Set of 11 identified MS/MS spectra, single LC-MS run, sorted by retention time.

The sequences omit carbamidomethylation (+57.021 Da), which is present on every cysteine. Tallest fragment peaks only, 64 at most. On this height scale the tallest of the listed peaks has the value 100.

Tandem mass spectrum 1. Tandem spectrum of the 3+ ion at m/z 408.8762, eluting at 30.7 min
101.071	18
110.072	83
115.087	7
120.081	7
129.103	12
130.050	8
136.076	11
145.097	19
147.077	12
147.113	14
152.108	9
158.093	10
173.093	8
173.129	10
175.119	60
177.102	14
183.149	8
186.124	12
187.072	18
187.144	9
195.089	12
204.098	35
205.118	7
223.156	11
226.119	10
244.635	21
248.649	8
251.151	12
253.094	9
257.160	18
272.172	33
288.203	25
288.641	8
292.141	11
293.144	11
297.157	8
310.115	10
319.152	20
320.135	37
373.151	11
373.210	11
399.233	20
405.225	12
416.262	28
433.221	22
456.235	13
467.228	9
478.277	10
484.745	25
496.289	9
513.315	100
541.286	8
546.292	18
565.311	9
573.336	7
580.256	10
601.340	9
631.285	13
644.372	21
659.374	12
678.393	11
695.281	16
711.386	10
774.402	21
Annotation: [(175.119, "y1"), (288.203, "y2"), (416.262, "y3"), (513.315, "y4"), (257.160, "y4++"), (158.093, "y1-NH3"), (399.233, "y3-NH3"), (496.289, "y4-NH3"), (248.649, "y4-NH3++"), (319.152, "b3-H2O"), (320.135, "b3-NH3"), (433.221, "b4-NH3"), (580.256, "b5-NH3"), (695.281, "b6-NH3"), (101.071, "a1"), (223.156, "internal HL-CO"), (226.119, "internal PQ"), (251.151, "internal HL"), (110.072, "imm. H")]
What it could be:
1) QAHLM[Oxidation]DPQLR (confidence 90%)
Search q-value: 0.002
Residues the ladder does not order: Q1-D6

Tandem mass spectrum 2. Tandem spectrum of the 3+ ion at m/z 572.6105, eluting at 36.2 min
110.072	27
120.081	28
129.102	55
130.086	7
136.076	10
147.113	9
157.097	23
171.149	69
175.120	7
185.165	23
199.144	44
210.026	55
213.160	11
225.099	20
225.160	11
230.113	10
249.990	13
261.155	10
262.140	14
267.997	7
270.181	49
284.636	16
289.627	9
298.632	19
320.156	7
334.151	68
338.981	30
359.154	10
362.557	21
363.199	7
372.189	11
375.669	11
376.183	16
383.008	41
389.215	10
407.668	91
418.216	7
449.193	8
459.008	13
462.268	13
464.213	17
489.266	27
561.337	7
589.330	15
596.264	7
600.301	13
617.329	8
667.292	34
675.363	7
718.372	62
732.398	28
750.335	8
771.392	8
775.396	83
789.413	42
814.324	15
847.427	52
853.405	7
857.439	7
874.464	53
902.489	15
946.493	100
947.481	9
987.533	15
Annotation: [(147.113, "y1"), (262.140, "y2"), (376.183, "y3"), (489.266, "y4"), (617.329, "y5"), (718.372, "y6"), (789.413, "y7"), (902.489, "y8"), (225.099, "b2"), (449.193, "b4"), (596.264, "b5"), (298.632, "b5++"), (667.292, "b6"), (334.151, "b6++"), (814.324, "b7"), (407.668, "b7++"), (464.213, "b8++"), (129.102, "y1-H2O"), (130.086, "y1-NH3"), (359.154, "y3-NH3"), (600.301, "y5-NH3"), (771.392, "y7-H2O"), (289.627, "b5-H2O++"), (750.335, "b7-CH4SO"), (110.072, "imm. H"), (120.081, "imm. F")]
What it could be:
1) HSHSFAM[Oxidation]LATQLNDK (confidence 99%)
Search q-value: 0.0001
Residues the ladder does not order: H1-S2, H3-S4
Probably mixed in: VVVDGNVVTSR/2 at m/z 572.82, with y1 175.120, b2 199.144, y3 363.199, y4 462.268, y5 561.337, y7 732.398, y8 847.427, y9 946.493

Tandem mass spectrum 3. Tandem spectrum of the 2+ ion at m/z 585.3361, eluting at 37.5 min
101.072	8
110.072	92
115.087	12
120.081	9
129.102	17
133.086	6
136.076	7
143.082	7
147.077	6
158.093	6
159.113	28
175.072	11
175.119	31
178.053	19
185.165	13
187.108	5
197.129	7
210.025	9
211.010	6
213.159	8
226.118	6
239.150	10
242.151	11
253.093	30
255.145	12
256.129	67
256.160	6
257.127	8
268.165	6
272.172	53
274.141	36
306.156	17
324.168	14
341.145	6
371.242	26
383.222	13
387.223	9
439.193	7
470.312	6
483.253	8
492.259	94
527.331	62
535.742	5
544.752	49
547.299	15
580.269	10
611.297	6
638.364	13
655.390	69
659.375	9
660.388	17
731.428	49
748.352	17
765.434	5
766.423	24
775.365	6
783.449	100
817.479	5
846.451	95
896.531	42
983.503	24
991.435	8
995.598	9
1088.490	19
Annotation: [(175.119, "y1"), (272.172, "y2"), (371.242, "y3"), (470.312, "y4"), (527.331, "y5"), (655.390, "y6"), (783.449, "y7"), (896.531, "y8"), (995.598, "y9"), (175.072, "b2"), (274.141, "b3"), (387.223, "b4"), (158.093, "y1-NH3"), (255.145, "y2-NH3"), (638.364, "y6-NH3"), (766.423, "y7-NH3"), (256.129, "b3-H2O"), (147.077, "a2"), (185.165, "internal VI-CO"), (197.129, "internal VP"), (213.159, "internal VI"), (242.151, "internal IQ"), (101.072, "imm. Q")]
What it could be:
1) SSVIQQGVVPR (confidence 99%)
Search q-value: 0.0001
Residues the ladder does not order: none
Probably mixed in: SVHDALCIVR/2 at m/z 585.31, with b2 187.108, b3 324.168, b4 439.193, y4 547.299, y5 660.388, y6 731.428, y7 846.451

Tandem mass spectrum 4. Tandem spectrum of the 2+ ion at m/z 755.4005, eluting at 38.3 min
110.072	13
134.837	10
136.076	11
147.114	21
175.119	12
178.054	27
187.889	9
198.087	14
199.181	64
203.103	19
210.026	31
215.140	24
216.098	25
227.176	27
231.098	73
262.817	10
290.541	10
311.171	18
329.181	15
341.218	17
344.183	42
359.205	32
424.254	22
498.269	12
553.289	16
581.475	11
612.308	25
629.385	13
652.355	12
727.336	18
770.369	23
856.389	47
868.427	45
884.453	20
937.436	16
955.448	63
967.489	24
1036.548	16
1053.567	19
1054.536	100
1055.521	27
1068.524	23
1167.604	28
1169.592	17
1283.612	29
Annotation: [(147.114, "y1"), (498.269, "y4"), (612.308, "y6"), (727.336, "y7"), (856.389, "y8"), (955.448, "y9"), (1068.524, "y10"), (1169.592, "y11"), (1283.612, "y12"), (227.176, "b2"), (341.218, "b3"), (344.183, "y3-NH3"), (937.436, "y9-H2O"), (424.254, "b4-H2O"), (199.181, "a2"), (311.171, "internal INT-H2O"), (329.181, "internal INT"), (110.072, "imm. H")]
What it could be:
1) LINTLVEDGGHVDK (confidence 99%)
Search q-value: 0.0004
Residues the ladder does not order: H11-D13

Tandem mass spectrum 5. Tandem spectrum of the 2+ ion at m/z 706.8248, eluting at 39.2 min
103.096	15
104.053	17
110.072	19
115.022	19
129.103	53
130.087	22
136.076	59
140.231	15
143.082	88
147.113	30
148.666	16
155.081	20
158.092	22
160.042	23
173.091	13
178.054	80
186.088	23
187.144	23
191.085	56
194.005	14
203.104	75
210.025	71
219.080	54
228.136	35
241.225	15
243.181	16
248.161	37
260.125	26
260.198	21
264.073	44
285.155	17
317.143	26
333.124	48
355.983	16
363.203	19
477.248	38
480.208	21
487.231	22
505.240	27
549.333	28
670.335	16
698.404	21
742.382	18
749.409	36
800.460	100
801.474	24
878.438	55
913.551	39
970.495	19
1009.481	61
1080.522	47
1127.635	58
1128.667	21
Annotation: [(147.113, "y1"), (248.161, "y2"), (549.333, "y5"), (749.409, "y7"), (878.438, "y8"), (1009.481, "y9"), (505.240, "y9++"), (1080.522, "y10"), (219.080, "b2"), (333.124, "b3"), (129.103, "y1-H2O"), (130.087, "y1-NH3"), (191.085, "a2"), (104.053, "imm. M")]
What it could be:
1) SMNAMEEATTVTK (confidence 99%)
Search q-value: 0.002
Residues the ladder does not order: S1-M2, E7-A8, T9-V11

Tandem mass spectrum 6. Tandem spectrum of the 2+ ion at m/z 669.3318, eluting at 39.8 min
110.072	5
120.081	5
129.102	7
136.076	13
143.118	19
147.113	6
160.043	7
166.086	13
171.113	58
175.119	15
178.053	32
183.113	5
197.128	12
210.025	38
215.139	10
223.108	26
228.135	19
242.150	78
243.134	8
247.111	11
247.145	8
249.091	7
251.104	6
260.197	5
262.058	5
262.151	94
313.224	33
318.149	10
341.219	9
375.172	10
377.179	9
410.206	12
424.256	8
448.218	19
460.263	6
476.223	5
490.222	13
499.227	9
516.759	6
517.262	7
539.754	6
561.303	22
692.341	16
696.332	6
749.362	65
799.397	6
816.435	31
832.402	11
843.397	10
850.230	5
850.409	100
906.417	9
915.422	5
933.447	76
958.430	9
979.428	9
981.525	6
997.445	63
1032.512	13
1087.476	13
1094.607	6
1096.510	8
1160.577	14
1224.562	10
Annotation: [(175.119, "y1"), (262.151, "y2"), (377.179, "y3"), (448.218, "y4"), (561.303, "y5"), (692.341, "y6"), (749.362, "y7"), (850.409, "y8"), (997.445, "y9"), (499.227, "y9++"), (1096.510, "y10"), (1224.562, "y12"), (171.113, "b2"), (242.150, "b3"), (341.219, "b4"), (832.402, "y8-H2O"), (933.447, "y9-CH4SO"), (979.428, "y9-H2O"), (490.222, "y9-H2O++"), (1032.512, "y10-CH4SO"), (539.754, "y10-H2O++"), (1160.577, "y12-CH4SO"), (424.256, "b5-CH4SO"), (143.118, "a2"), (313.224, "a4"), (228.135, "internal GAV"), (247.111, "internal VM[Oxidation]"), (249.091, "internal M[Oxidation]T"), (318.149, "internal AVM[Oxidation]"), (375.172, "internal GAVM[Oxidation]")]
What it could be:
1) IGAVM[Oxidation]TGMIADSR (confidence 99%)
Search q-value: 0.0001
Residues the ladder does not order: none

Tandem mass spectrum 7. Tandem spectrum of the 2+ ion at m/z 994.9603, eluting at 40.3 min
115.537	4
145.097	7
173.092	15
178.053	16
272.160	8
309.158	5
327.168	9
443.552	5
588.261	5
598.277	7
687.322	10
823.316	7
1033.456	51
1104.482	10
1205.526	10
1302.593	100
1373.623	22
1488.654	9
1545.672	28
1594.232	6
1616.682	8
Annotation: [(823.316, "y7"), (1033.456, "y9"), (1104.482, "y10"), (1205.526, "y11"), (1302.593, "y12"), (1373.623, "y13"), (1488.654, "y14"), (1545.672, "y15"), (173.092, "b2"), (272.160, "b3"), (687.322, "b8"), (598.277, "b7-H2O"), (145.097, "a2")]
What it could be:
1) TAVTAGDAPTAPLCAGECAR (confidence 99%)
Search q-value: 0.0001
Residues the ladder does not order: T1-A2, T4-A5, P12-L13, C14-R20

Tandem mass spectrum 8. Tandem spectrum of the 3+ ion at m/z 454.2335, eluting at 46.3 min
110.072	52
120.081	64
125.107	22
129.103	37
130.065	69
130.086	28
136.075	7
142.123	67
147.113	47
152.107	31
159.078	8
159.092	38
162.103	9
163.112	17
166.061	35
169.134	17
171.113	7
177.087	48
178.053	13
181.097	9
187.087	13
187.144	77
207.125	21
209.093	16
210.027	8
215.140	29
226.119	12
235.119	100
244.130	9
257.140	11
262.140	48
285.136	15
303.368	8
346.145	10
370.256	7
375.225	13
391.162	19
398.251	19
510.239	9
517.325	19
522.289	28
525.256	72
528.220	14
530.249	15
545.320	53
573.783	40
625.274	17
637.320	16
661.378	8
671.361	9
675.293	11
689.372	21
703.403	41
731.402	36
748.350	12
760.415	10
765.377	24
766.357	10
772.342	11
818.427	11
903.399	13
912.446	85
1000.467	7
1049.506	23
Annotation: [(147.113, "y1"), (262.140, "y2"), (375.225, "y3"), (522.289, "y4"), (637.320, "y5"), (765.377, "y6"), (912.446, "y7"), (1049.506, "y8"), (525.256, "y8++"), (573.783, "y9++"), (215.140, "b2"), (129.103, "y1-H2O"), (130.086, "y1-NH3"), (244.130, "y2-H2O"), (748.350, "y6-NH3"), (187.144, "a2"), (391.162, "internal FQD"), (528.220, "internal HFQD"), (625.274, "internal PHFQD"), (772.342, "internal PHFQDF"), (110.072, "imm. H"), (120.081, "imm. F")]
What it could be:
1) LTPHFQDFLDK (confidence 99%)
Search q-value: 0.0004
Residues the ladder does not order: L1-T2

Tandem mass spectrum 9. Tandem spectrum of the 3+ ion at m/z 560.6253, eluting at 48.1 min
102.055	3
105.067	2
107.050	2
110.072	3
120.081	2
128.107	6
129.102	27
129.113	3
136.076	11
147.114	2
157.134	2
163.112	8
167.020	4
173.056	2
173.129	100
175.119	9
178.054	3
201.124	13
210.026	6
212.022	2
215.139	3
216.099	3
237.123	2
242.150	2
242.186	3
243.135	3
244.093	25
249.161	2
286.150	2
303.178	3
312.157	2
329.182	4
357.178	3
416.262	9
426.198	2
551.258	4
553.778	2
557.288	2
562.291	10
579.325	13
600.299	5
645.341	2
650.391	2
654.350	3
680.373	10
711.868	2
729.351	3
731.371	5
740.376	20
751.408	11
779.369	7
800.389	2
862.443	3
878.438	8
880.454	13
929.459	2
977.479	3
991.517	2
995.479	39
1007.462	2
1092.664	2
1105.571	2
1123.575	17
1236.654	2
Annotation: [(175.119, "y1"), (303.178, "y2"), (416.262, "y3"), (579.325, "y4"), (680.373, "y5"), (751.408, "y6"), (880.454, "y7"), (995.479, "y8"), (1123.575, "y9"), (562.291, "y9++"), (1236.654, "y10"), (654.350, "y11++"), (711.868, "y12++"), (740.376, "y13++"), (201.124, "b2"), (557.288, "b6"), (929.459, "b9"), (286.150, "y2-NH3"), (862.443, "y7-H2O"), (1105.571, "y9-H2O"), (553.778, "y9-NH3++"), (645.341, "y11-H2O++"), (731.371, "y13-H2O++"), (426.198, "b5-H2O"), (173.129, "a2"), (173.056, "internal GD"), (242.150, "internal LQ"), (242.186, "internal LK"), (244.093, "internal GDA"), (357.178, "internal IGDA"), (102.055, "imm. E"), (129.113, "imm. R"), (136.076, "imm. Y")]
What it could be:
1) SIGDALKDEATYLQR (confidence 99%)
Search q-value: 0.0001
Residues the ladder does not order: S1-I2

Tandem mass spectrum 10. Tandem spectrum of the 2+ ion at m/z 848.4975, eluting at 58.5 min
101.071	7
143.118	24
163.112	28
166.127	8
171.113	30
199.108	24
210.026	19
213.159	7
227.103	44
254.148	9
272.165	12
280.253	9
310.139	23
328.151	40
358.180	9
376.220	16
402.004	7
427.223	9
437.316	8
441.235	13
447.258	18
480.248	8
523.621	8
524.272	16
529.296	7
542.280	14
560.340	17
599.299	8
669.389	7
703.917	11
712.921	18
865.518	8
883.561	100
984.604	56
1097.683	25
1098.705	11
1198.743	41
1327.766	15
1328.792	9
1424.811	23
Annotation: [(376.220, "y3"), (447.258, "y4"), (560.340, "y5"), (883.561, "y8"), (984.604, "y9"), (1097.683, "y10"), (1198.743, "y11"), (1327.766, "y12"), (1424.811, "y13"), (712.921, "y13++"), (171.113, "b2"), (272.165, "b3"), (599.299, "b6"), (703.917, "y13-H2O++"), (254.148, "b3-H2O"), (480.248, "b5-H2O"), (143.118, "a2"), (199.108, "internal TP"), (227.103, "internal PE"), (310.139, "internal TPE-H2O"), (328.151, "internal TPE"), (441.235, "internal LTPE"), (542.280, "internal PETLT"), (101.071, "imm. Q")]
What it could be:
1) GLTPETLTPLILATQK (confidence 99%)
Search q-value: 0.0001
Residues the ladder does not order: G1-L2, P9-I11, T14-K16

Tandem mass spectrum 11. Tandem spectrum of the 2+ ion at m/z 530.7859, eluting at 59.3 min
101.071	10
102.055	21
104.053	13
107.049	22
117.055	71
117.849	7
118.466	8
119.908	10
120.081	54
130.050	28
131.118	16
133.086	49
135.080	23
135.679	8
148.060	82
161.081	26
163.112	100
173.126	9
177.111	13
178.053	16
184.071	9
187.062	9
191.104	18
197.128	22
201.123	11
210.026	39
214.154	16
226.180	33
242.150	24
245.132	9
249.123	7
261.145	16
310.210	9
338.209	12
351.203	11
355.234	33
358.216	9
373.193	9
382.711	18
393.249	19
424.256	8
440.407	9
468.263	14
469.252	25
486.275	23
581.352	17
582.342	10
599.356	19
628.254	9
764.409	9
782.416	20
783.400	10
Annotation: [(148.060, "y1"), (261.145, "y2"), (242.150, "b2"), (355.234, "b3"), (486.275, "b4"), (599.356, "b5"), (130.050, "y1-H2O"), (338.209, "b3-NH3"), (468.263, "b4-H2O"), (469.252, "b4-NH3"), (581.352, "b5-H2O"), (782.416, "b7-H2O"), (783.400, "b7-NH3"), (101.071, "a1"), (214.154, "a2"), (358.216, "internal LLM"), (102.055, "imm. E"), (104.053, "imm. M")]
What it could be:
1) QLLMLNSLE (confidence 90%)
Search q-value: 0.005
Residues the ladder does not order: Q1-L2, N6-S7

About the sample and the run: The protease used was trypsin. Mass spectrometer: Q Exactive. Fragmentation method: HCD.